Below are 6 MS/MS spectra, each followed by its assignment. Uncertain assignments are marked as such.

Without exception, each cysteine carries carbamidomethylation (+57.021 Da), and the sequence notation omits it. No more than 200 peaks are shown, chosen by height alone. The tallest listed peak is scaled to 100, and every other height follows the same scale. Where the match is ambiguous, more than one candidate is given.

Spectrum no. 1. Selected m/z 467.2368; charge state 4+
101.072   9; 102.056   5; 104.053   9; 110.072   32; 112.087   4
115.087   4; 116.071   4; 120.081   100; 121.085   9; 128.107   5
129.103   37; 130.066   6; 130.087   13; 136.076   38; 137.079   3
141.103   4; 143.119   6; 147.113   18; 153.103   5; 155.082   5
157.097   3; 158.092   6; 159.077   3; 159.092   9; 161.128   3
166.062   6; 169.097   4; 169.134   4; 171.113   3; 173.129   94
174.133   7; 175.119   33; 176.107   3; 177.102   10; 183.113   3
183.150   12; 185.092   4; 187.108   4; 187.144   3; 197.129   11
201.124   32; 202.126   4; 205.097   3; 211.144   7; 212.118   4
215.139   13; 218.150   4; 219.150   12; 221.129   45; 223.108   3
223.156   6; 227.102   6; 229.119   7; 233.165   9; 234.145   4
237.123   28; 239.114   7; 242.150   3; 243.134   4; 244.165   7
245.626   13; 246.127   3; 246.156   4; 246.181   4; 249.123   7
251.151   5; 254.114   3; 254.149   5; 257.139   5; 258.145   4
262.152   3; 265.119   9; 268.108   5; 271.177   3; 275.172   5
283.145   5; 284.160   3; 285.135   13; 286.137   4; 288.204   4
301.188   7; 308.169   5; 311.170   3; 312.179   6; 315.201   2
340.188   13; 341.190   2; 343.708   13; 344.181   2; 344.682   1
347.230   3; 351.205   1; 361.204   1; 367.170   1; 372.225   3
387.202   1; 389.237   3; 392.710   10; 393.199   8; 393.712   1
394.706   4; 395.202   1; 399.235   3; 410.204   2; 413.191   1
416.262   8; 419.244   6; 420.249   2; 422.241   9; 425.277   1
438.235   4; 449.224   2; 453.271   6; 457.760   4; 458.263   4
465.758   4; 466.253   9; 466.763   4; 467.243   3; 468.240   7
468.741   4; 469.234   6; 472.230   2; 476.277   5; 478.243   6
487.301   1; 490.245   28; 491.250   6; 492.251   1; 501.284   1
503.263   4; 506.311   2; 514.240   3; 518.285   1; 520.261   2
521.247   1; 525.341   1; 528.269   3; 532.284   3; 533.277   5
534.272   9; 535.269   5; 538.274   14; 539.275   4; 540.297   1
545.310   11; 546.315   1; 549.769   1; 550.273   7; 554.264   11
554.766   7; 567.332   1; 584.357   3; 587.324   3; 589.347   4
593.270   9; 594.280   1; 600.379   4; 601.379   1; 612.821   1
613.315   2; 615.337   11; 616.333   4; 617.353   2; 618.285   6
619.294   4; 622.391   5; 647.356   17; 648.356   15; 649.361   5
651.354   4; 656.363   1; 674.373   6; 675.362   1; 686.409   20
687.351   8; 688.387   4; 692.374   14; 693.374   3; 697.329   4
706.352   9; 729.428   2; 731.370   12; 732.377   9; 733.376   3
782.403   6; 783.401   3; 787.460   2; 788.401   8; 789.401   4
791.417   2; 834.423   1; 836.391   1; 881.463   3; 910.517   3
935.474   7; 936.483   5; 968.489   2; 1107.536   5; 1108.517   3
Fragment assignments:
y1: 175.119
y2: 262.152
y4: 490.245
y4^2: 245.626
b7: 834.423
b8: 935.474
b10^2: 554.264
y1-NH3: 158.092
y4-H2O: 472.230
Imm-M: 104.053
Imm-H: 110.072
Imm-R-NH3: 112.087
Imm-W: 159.092
y4^2 M+1: 246.127
y4 M+1: 491.250
y4 M+2: 492.251
b10^2 M+1: 554.766
b8 M+1: 936.483
Peptide call: KPGDHLWTGDVAVPMSR (moderate)

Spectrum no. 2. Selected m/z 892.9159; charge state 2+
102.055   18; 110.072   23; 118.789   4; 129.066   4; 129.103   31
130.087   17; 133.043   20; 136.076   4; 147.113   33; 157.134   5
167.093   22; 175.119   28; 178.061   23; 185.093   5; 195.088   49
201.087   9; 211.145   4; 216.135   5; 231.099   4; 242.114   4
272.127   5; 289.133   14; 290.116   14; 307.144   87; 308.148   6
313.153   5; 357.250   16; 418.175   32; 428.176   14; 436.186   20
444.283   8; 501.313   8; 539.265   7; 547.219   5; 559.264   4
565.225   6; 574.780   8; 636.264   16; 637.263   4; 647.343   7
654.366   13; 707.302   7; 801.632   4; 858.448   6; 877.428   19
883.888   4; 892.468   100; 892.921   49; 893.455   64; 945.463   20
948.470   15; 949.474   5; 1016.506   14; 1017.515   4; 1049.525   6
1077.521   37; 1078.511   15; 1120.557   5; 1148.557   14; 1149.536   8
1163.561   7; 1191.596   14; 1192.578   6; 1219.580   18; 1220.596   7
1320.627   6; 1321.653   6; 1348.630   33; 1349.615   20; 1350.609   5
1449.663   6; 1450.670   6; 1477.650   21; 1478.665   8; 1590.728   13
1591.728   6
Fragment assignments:
y1: 175.119
y4: 501.313
y8: 858.448
y9: 945.463
y10: 1016.506
y11: 1163.561
y13: 1349.615
y16: 1590.728
b2: 195.088
b5: 436.186
b5-H2O: 418.175
a2: 167.093
internal PSG: 242.114
internal PSGAD: 428.176
Imm-H: 110.072
y10 M+1: 1017.515
y13 M+1: 1350.609
y16 M+1: 1591.728
Peptide call: GHPSGADFASAGNDNVIR (strong)
Explained intensity: 25%
Apparently also in the isolation window: LTRFETEAEAAEECK (2+), giving y1 147.113, y2 307.144, y4 565.225, y5 636.264, b5 647.343, y6 707.302, b8 948.470, b9 1077.521, b10 1148.557, b11 1219.580, b12 1348.630

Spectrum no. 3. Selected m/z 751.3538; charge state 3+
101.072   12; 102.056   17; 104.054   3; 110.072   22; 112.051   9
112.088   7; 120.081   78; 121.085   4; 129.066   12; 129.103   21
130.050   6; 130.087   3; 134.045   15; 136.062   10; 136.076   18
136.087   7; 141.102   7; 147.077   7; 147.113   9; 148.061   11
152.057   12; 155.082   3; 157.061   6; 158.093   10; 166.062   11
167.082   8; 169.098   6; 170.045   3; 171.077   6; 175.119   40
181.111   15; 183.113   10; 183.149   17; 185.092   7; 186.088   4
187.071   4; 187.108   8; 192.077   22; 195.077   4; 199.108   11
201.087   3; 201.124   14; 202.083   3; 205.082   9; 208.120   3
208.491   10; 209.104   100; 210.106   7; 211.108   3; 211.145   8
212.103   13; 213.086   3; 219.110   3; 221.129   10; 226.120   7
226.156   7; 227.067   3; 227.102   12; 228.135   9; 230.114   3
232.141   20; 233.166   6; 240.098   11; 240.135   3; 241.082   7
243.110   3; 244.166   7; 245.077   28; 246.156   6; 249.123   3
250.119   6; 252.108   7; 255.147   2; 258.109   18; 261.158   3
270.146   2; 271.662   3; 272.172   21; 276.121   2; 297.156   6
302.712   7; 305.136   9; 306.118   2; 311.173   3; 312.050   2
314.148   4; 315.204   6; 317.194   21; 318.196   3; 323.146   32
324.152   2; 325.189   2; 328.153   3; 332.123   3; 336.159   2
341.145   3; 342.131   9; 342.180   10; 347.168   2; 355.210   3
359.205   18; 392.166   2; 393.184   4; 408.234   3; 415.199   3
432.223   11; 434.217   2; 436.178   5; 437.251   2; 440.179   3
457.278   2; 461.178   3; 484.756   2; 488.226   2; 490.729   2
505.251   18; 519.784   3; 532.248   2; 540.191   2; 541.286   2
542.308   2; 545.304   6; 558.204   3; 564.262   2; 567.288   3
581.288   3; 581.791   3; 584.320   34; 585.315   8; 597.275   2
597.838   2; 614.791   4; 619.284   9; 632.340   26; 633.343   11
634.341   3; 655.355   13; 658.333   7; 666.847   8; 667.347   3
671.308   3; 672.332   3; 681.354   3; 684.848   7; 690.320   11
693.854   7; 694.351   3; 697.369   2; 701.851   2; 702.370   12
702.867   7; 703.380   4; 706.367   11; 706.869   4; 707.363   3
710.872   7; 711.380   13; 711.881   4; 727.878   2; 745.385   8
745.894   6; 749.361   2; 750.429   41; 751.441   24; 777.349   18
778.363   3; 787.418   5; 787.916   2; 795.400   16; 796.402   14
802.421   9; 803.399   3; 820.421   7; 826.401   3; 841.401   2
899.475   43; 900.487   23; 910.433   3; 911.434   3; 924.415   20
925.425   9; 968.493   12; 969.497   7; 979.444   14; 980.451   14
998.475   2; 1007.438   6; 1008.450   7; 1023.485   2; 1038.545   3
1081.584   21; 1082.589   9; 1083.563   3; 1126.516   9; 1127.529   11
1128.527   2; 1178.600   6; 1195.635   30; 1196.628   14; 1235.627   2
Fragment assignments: none made
Peptide call: not identified

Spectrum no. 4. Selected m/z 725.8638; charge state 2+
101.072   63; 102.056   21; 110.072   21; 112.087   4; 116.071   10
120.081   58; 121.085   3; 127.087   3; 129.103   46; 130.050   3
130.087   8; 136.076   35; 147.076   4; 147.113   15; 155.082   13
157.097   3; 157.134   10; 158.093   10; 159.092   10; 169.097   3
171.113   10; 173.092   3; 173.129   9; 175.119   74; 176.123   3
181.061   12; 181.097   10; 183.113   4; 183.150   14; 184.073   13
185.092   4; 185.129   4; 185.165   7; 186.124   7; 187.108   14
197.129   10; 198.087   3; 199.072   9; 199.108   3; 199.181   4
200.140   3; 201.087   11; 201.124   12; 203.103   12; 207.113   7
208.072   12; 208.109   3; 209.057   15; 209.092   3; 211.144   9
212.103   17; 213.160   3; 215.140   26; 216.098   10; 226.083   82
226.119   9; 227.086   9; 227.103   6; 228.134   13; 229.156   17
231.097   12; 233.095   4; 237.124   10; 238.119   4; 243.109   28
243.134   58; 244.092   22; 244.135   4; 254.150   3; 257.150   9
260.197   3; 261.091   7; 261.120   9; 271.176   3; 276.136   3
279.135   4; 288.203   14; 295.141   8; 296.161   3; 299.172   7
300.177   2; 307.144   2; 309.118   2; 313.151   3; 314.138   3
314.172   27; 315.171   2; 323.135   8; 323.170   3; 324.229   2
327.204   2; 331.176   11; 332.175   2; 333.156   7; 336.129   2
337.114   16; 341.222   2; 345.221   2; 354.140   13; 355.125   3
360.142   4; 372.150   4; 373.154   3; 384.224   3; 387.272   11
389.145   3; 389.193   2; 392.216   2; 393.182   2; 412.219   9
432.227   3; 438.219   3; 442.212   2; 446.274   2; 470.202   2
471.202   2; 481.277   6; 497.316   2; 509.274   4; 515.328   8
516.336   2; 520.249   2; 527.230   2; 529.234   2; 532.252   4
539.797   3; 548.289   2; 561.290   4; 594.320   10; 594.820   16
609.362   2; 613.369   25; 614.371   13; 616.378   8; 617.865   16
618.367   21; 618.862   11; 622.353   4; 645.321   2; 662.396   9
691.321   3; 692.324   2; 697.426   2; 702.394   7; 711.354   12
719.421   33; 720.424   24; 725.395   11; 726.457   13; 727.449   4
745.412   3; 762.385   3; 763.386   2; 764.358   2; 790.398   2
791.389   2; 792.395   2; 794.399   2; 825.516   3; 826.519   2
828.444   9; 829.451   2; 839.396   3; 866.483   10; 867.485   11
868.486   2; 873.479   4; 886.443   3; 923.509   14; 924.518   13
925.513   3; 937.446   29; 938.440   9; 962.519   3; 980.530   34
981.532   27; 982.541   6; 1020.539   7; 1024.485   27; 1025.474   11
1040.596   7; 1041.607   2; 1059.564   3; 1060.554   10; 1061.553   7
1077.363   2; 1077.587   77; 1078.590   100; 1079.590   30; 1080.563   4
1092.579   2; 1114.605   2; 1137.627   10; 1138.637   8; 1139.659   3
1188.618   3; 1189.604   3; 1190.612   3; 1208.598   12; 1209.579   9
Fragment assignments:
y1: 175.119
y4: 548.289
y5: 711.354
y7: 937.446
y8: 1024.485
y10: 1208.598
b2: 243.134
b3: 314.172
y1-NH3: 158.093
b3-H2O: 296.161
a2: 215.140
Imm-E: 102.056
Imm-R-NH3: 112.087
Imm-Y: 136.076
y1 M+1: 176.123
b2 M+1: 244.135
Peptide call: IEAISPEYMLER (moderate)

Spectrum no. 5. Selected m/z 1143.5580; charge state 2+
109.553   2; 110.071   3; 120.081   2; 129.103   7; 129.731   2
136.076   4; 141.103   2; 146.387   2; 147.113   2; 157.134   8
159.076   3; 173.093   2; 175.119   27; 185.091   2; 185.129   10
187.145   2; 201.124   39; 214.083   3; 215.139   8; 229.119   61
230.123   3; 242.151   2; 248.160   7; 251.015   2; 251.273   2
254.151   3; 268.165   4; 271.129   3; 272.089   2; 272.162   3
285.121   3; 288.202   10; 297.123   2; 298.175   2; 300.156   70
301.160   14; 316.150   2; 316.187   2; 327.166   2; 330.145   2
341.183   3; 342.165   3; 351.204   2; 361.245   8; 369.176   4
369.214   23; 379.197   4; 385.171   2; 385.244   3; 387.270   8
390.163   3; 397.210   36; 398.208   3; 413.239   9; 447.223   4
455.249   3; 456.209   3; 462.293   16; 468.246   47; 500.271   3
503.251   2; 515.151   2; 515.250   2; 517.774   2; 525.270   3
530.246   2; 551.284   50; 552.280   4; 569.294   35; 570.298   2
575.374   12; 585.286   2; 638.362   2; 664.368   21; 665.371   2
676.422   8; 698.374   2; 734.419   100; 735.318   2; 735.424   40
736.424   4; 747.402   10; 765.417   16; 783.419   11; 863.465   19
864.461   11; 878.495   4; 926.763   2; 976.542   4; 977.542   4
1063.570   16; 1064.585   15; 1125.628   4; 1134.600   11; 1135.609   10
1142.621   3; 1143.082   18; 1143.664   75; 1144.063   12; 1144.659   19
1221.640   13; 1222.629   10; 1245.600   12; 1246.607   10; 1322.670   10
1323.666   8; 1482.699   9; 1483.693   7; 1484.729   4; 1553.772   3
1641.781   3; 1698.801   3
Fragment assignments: none made
Peptide call: no confident match

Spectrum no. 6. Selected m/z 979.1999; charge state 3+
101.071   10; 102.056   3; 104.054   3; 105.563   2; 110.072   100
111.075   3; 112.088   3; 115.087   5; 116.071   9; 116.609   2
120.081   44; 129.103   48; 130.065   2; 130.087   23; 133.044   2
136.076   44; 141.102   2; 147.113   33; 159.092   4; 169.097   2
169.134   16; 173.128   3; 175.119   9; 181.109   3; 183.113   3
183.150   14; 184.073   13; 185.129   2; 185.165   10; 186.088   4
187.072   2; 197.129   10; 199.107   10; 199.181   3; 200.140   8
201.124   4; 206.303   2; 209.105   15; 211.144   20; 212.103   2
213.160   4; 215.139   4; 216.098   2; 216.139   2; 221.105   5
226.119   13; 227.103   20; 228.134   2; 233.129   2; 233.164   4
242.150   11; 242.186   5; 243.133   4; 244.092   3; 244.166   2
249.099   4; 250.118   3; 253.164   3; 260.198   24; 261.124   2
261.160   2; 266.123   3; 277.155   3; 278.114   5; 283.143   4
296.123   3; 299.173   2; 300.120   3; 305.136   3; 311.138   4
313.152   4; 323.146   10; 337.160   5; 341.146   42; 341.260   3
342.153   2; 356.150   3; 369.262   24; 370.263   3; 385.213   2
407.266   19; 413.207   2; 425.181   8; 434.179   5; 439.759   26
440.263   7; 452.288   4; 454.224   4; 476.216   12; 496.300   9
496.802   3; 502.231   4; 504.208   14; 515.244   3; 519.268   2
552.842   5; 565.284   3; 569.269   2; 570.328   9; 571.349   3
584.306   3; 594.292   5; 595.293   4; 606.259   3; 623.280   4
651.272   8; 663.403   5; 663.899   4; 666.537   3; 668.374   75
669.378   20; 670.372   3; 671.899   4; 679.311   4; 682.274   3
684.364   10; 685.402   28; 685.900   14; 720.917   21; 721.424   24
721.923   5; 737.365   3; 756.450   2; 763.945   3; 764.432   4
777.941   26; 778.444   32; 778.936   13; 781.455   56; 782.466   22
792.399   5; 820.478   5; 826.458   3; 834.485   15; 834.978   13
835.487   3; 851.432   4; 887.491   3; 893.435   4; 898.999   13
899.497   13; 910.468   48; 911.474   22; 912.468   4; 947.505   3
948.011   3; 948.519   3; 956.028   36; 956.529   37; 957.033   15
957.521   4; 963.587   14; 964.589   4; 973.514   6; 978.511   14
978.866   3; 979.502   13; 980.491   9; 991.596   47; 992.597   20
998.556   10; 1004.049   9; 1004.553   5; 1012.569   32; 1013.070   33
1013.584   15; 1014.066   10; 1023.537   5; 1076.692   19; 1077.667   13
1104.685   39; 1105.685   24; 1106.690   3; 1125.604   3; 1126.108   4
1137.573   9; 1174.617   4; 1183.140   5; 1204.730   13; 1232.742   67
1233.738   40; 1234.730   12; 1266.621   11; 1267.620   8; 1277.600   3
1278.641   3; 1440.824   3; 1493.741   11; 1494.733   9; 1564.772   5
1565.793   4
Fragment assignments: none made
Peptide call: not identified

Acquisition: The sample is from Neurospora crassa. Peptides were produced with trypsin as the protease. Instrument used: Q Exactive.